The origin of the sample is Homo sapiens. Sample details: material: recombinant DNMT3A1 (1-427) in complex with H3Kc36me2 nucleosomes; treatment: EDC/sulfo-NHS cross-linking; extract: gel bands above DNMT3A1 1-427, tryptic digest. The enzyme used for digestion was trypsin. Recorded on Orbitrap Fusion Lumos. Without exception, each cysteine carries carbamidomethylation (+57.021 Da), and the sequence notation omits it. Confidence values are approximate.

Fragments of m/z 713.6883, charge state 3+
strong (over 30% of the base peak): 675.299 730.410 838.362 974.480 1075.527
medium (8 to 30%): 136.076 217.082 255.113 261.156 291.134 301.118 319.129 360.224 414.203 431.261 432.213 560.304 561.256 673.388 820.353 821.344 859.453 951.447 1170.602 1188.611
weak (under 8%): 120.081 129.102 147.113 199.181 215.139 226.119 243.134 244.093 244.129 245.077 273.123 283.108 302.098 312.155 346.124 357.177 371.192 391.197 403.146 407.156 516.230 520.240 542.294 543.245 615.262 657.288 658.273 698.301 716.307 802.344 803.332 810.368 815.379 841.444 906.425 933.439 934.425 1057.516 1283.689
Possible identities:
1. [Acetyl]-EFLENYLLTDEGLEAVNK, probability 85%
PTMs: acetylation on the N-terminus | Precursor mass error: +0.5 ppm | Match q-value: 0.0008 | Protein match: Maltose/maltodextrin-binding periplasmic protein (malE, P0AEX9) | Location: 304-321 | Protein's organism: Escherichia coli | Precursor neutral mass: 2138.043 Da | Residues whose order the peaks leave open: E1-F2
Peak identities:
147.113: y1
261.156: y2
360.224: y3
431.261: y4
560.304: y5
673.388: y6
730.410: y7
859.453: y8
974.480: y9
1075.527: y10
1188.611: y11
319.129: b2
432.213: b3
561.256: b4
675.299: b5
838.362: b6
951.447: b7
129.102: y1-18
244.129: y2-17
542.294: y5-18
841.444: y8-18
1057.516: y10-18
1170.602: y11-18
1283.689: y12-18
301.118: b2-18
414.203: b3-18
543.245: b4-18
657.288: b5-18
658.273: b5-17
820.353: b6-18
933.439: b7-18
934.425: b7-17
291.134: a2
810.368: a6
215.139: internal LT
217.082: internal TD
243.134: internal LE
244.093: internal EN
245.077: internal DE
302.098: internal DEG
346.124: internal TDE
357.177: internal LEN
371.192: internal GLEA
391.197: internal NYL
403.146: internal TDEG
407.156: internal ENY
520.240: internal LENY
120.081: imm. F
136.076: imm. Y